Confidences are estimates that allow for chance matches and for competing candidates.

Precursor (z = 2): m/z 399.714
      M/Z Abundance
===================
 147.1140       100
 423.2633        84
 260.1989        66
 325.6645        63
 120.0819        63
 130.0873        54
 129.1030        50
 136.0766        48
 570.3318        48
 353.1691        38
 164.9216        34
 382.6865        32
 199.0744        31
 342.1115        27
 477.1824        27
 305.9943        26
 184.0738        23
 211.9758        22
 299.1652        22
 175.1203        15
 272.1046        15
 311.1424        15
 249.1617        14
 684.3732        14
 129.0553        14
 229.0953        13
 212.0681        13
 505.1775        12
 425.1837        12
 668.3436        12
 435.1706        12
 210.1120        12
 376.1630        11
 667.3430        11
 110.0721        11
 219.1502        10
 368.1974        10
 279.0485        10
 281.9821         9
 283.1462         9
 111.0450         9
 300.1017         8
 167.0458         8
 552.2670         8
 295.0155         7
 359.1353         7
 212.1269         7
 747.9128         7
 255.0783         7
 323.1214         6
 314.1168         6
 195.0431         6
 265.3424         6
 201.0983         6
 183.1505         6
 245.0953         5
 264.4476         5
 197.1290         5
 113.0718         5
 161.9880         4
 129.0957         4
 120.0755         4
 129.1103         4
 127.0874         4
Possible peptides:
- NNFYIK: 98%
Chemical formula: C38H55N9O10
Theoretical neutral mass: 797.4072 Da
Backbone bonds with an ion: 5 of 5
Explained peaks: {"y1": 147.1140, "y2": 260.1989, "y3": 423.2633, "y4": 570.3318, "y5": 684.3732, "b2": 229.0953, "b3": 376.1630, "y1-H2O": 129.1030, "y1-NH3": 130.0873, "y5-NH3": 667.3430, "b2-NH3": 212.0681, "b3-NH3": 359.1353, "a2": 201.0983, "internal FY-CO": 283.1462, "internal FY": 311.1424, "internal NFY": 425.1837, "imm(F)": 120.0819, "imm(Y)": 136.0766}

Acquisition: The sample under study is from Homo sapiens. Proteolytic enzyme: trypsin. Ions fragmented via HCD.